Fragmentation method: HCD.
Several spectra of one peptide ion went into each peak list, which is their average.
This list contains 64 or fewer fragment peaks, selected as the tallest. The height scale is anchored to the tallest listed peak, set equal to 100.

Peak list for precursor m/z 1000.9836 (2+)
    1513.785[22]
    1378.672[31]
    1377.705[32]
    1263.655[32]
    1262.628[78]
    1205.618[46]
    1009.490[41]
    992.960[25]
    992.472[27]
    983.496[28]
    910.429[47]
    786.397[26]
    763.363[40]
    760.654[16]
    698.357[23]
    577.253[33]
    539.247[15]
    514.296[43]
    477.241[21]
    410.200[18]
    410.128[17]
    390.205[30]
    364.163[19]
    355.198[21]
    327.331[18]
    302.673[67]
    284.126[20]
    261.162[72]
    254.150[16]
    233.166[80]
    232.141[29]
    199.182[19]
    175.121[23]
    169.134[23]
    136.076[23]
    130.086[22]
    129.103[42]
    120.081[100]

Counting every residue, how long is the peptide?
The peptide is 18 residues long.

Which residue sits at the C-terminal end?
It is arginine (R).

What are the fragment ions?
120.081 = imm(F), 175.121 = y1, 232.141 = y2, 233.166 = a2, 254.150 = internal-GPV, 261.162 = b2, 390.205 = b3, 477.241 = b4, 577.253 = y5, 763.363 = y7, 910.429 = y8, 992.472 = b9, 1009.490 = y9, 1205.618 = y11, 1262.628 = y12, 1377.705 = y13

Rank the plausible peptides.
FLESFDGPVVFSVESEGR (99%)

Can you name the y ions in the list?
y1, y2, y5, y7, y8, y9, y11, y12 and y13.